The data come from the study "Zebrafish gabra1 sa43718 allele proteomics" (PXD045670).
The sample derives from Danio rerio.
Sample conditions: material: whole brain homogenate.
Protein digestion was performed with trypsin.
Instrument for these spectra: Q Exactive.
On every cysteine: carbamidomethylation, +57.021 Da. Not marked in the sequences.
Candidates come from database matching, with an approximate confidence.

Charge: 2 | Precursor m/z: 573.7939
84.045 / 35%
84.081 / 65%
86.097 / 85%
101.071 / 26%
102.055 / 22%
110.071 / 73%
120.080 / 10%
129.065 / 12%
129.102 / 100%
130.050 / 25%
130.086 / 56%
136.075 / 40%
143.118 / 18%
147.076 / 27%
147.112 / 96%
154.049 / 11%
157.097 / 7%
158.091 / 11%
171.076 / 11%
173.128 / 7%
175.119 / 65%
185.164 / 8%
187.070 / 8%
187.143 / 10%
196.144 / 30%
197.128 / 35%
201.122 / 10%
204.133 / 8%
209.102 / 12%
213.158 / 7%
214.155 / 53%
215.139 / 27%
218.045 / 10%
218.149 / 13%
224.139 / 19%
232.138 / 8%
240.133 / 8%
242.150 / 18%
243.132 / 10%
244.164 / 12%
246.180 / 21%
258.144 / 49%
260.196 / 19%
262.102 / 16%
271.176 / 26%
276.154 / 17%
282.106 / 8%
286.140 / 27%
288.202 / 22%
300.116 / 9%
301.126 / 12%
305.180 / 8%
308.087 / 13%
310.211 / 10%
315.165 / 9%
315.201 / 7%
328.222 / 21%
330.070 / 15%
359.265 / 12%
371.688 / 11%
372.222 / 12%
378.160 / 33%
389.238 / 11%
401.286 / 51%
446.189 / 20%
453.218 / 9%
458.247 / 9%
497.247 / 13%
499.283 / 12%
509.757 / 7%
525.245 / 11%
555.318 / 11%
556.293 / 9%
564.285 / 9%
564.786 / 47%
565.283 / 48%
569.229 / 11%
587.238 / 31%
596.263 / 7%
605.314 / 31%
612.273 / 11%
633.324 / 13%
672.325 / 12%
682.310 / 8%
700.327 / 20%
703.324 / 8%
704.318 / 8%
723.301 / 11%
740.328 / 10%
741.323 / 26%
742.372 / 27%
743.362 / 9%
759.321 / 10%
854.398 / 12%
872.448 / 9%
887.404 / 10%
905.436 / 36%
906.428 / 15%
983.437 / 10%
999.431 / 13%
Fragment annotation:
mz,ion
84.045,immonium E-H2O
84.081,immonium K-NH3
86.097,immonium L/I
101.071,a1
102.055,immonium E
110.071,immonium H
129.102,y1-H2O
130.086,y1-NH3
136.075,immonium Y
147.112,y1
214.155,a2
224.139,b2-H2O
242.150,b2
258.144,y2-H2O
276.154,y2
371.688,y6++
389.238,y3
453.218,y7++
509.757,y8++
525.245,b4-NH3
564.786,p-H2O++
565.283,p-NH3++
605.314,y5
612.273,b5-NH3
740.328,b6-H2O
741.323,b6-NH3
742.372,y6
854.398,b7-NH3
905.436,y7
983.437,b8-NH3
Plausible peptides:
1) QIYHSELEK [99%]
Calculated monoisotopic mass: 1145.5717 Da; Mass error: +1.4 ppm; Explained intensity: 50%; Bond coverage: 7 of 8; From protein: Pre-B-cell leukemia transcription factor 1 (pbx4, Q9PW77); Residues: 157-165; Species: Danio rerio; Precursor neutral mass: 1145.573 Da; Residues the ladder does not order: S5-E6